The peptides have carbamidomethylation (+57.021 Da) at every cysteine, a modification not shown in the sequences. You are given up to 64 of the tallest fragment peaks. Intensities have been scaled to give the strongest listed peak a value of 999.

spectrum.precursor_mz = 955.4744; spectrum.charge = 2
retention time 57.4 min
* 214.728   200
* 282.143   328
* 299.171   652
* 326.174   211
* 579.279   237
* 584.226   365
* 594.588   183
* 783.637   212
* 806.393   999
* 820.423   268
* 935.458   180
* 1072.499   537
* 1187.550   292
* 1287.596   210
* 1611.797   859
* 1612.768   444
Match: K[+42.0106]QPVEVDHDQLEQFR
Assignment confidence: highly likely, 85%
Close rivals: [+42.0106]-KQPVEVDHDQLEQFR (less likely, 5%)
Modified residues: acetylation on K1; Elemental formula: C83H128N24O28; Calculated monoisotopic mass: 1908.9330 Da; Error: +0.7 ppm; Bond coverage: 6 of 14; Source protein: Carbonic anhydrase 5B, mitochondrial (CA5B, Q9Y2D0); Taxon: Homo sapiens; Residues the ladder does not order: K1-Q2, P3-V6, Q10-L11, E12-R15
Peaks accounted for for the leading candidate: 579.279 is y4, 820.423 is y6, 935.458 is y7, 1072.499 is y8, 1187.550 is y9, 1611.797 is y13, 806.393 is y13^2+, 299.171 is b2, 282.143 is b2-NH3

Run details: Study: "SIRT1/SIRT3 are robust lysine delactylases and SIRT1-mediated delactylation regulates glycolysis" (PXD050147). The sample originates from Homo sapiens. enzyme=trypsin. Data were collected with HCD fragmentation on Q Exactive HF.